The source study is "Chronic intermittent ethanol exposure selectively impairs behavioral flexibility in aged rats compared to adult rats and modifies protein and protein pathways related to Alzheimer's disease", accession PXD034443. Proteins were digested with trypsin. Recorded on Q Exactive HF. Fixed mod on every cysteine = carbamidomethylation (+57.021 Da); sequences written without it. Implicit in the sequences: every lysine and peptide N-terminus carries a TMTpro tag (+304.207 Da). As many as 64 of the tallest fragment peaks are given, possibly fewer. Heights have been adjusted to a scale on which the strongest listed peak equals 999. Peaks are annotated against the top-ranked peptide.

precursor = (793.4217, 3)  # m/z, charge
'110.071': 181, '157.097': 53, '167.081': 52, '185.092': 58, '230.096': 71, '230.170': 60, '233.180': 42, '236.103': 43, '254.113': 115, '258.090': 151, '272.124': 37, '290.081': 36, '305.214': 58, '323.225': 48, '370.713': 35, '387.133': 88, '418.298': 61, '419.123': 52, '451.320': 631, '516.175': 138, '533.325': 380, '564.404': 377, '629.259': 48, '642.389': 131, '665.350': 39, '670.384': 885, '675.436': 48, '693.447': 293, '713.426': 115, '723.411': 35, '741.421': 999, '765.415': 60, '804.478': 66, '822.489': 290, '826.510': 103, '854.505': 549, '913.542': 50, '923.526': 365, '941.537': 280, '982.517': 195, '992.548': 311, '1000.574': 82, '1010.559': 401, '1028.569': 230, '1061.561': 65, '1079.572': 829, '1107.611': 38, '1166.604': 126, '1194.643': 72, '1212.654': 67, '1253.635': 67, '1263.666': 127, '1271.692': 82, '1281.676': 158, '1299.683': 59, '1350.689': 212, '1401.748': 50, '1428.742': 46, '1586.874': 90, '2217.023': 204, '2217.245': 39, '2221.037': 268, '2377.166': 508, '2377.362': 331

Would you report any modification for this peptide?
No modifications to list.

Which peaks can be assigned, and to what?
451.320: y1; 564.404: y2; 693.447: y3; 822.489: y4; 982.517: y5; 1079.572: y6; 1166.604: y7; 1253.635: y8; 1350.689: y9; 418.298: b1; 533.325: b2; 670.384: b3; 741.421: b4; 854.505: b5; 941.537: b6; 1028.569: b7; 1212.654: b9; 1299.683: b10; 675.436: y3-H2O; 804.478: y4-H2O; 1061.561: y6-H2O; 723.411: b4-H2O; 923.526: b6-H2O; 1010.559: b7-H2O; 1107.611: b8-H2O; 1194.643: b9-H2O; 1281.676: b10-H2O; 642.389: a3; 713.426: a4; 826.510: a5; 913.542: a6; 1000.574: a7; 1271.692: a10; 157.097: internal SP-CO; 167.081: internal SP-H2O; 185.092: internal SP; 230.096: internal PC-CO; 254.113: internal SSP-H2O; 258.090: internal PC; 272.124: internal SSP; 290.081: internal CE; 387.133: internal PCE; 419.123: internal CEE; 516.175: internal PCEE; 629.259: internal PCEEI; 110.071: imm H; 305.214: tag ion

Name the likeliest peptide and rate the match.
LDHALSSPSSPCEEIK (confidence 0.99)